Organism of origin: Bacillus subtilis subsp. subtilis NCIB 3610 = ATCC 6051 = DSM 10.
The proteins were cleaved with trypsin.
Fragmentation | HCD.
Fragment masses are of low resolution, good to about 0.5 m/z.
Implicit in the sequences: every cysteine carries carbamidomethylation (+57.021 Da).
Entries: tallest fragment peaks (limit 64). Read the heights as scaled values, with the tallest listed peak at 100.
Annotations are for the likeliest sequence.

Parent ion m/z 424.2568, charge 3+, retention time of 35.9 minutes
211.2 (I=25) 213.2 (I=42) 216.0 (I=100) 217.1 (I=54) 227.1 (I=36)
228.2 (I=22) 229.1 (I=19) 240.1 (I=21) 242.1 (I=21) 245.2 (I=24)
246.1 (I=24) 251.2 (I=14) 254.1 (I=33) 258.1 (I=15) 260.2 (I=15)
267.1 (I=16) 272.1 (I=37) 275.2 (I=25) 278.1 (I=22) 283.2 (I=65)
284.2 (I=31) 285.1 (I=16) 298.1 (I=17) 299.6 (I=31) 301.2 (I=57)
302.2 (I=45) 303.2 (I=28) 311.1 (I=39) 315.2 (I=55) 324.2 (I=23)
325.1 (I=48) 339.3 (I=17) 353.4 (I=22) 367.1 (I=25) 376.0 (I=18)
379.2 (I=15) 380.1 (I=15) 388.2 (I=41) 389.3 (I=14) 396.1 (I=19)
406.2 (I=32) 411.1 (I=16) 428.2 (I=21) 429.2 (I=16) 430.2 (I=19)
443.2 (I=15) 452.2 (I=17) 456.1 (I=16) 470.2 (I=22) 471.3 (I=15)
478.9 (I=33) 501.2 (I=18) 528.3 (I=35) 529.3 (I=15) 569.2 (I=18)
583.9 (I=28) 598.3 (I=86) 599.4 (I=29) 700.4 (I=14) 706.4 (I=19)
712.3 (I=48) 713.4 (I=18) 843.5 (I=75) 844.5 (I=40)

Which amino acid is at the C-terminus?
Lysine, i.e. K.

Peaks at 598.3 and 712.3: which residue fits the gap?
Delta = 114.0; match: asparagine (N) (residue mass 114.0).

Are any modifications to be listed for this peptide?
The answer is no.

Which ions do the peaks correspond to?
y2 +KK at 275.2; y3 +L at 388.2; y4 +L at 501.2; y5 +P at 598.3; y5^2 at 299.6; y6 +N at 712.3; y7 +M at 843.5; y8^2 +I at 478.9; y9^2 +V at 528.3; b2 +SQ at 216.0; b3 +V at 315.2; b4 +I at 428.2; y2-NH3 at 258.1; b3-NH3 at 298.1; y3 iso1 at 389.3; y5 iso1 at 599.4; y6 iso1 at 713.4; y7 iso1 at 844.5

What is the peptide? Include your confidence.
SQVIMNPLLKK (confident, 99%)

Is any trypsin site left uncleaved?
Uncut after K10; total 1.

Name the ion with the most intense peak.
m/z 216.0 corresponds to b2, i.e. the first 2 residues (SQ), charge 1+.

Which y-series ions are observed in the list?
y2, y3, y4, y5, y6, y7, y8 and y9.